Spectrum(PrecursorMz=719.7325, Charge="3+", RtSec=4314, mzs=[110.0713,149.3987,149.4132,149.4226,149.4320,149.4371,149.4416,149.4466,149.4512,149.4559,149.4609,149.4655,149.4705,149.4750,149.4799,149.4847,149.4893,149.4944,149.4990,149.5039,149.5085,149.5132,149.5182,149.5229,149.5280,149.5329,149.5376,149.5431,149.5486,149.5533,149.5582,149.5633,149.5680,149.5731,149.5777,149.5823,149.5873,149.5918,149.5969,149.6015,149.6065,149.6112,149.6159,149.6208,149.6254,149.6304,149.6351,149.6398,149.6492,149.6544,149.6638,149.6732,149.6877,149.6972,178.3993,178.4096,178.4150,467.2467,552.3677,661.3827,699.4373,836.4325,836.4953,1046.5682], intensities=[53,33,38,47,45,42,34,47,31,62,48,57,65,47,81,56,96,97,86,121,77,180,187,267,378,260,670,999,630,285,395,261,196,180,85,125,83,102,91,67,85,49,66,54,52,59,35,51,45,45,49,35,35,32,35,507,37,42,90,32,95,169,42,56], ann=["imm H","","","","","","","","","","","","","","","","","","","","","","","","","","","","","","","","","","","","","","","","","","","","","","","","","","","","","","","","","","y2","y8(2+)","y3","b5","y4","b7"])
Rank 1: (+304.21)-LSTDDPLQFHFTK(+304.21) (likely)

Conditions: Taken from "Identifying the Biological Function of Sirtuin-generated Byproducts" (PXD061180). The sample was sourced from Homo sapiens. Recorded for this sample: strain: HCT116; material: cell lysate; extract: soluble fraction after 48-58 °C heat gradient; multiplexed treatments: water control, O-acetyl-ADP-ribose, ADP-ribose, nicotinamide, NAD, AMP (1 mM each). The digestion used trypsin. Fragment spectra were generated by HCD and measured on Orbitrap Fusion Lumos.